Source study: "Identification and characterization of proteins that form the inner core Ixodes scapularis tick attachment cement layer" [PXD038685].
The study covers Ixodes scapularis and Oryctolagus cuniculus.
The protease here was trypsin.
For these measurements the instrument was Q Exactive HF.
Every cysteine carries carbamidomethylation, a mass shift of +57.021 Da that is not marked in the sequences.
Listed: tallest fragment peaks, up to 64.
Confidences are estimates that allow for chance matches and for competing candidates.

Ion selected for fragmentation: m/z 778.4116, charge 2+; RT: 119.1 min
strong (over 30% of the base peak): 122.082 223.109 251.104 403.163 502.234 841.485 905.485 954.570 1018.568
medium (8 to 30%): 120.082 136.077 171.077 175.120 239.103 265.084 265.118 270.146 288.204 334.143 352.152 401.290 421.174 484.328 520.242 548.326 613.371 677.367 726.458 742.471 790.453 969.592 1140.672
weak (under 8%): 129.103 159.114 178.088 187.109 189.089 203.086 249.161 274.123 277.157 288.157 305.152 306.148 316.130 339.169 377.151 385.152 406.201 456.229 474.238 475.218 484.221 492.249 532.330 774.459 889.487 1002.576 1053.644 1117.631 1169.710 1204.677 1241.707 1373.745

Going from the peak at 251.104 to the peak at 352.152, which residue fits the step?
With a residue mass of 101.048, threonine (T) matches the gap of 101.048.

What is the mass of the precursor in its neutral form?
1554.809 Da = 2 × (m/z − 1.00728).

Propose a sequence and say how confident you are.
SYTSVIDLEM(+15.99)ILR, confident, 99%

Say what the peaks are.
175.12: y1
288.20: y2
401.29: y3
548.33: y4
677.37: y5
790.45: y6
905.49: y7
1018.57: y8
1117.63: y9
1204.68: y10
251.10: b2
352.15: b3
484.33: y4-CH4SO
613.37: y5-CH4SO
726.46: y6-CH4SO
841.49: y7-CH4SO
954.57: y8-CH4SO
1053.64: y9-CH4SO
1140.67: y10-CH4SO
334.14: b3-H2O
421.17: b4-H2O
520.24: b5-H2O
223.11: a2
159.11: internal SV-CO
171.08: internal TS-H2O
187.11: internal SV
189.09: internal TS
265.12: internal YT
270.15: internal TSV-H2O
288.16: internal TSV
136.08: imm(Y)

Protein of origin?
Putative vitellogenin-1 (A0A4D5RGV6, Ixodes scapularis), residues 1128 to 1140; number of other genes with the same peptide: 1.

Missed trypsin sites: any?
No site was missed.